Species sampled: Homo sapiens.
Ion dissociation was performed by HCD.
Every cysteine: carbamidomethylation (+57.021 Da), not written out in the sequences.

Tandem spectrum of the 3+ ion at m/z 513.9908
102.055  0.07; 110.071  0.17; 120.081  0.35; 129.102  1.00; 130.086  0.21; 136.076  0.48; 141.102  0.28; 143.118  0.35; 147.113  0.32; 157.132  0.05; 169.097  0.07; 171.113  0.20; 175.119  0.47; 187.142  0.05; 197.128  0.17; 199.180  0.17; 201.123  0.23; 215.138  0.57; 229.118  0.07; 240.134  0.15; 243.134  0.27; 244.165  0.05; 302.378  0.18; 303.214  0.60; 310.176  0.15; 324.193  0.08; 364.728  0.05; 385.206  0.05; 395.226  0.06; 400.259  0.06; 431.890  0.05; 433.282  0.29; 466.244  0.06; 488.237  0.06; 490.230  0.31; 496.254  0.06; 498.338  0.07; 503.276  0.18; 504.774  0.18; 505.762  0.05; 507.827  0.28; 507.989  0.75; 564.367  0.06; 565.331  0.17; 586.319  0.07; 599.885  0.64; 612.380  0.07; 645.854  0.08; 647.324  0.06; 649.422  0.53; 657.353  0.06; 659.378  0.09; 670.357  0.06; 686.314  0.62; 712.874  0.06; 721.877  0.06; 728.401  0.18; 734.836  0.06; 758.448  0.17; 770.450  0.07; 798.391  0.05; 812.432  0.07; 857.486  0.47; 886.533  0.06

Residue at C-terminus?
R, arginine.

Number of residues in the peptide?
13 residues in total.

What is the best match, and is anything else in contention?
ELVAIKKVLQDKR (prob. 0.99)

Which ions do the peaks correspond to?
y(1)+	175.119
y(2)+	303.214
y(5)+	659.378
y(6)+	758.448
y(8)++	507.827
y(9)++	564.367
y(10)++	599.885
y(10)+++	400.259
y(11)++	649.422
y(11)+++	433.282
b(2)+	243.134
b(3)-H2O+	324.193
b(4)-H2O+	395.226
a(1)+	102.055
a(2)+	215.138
parent-H2O+++	507.989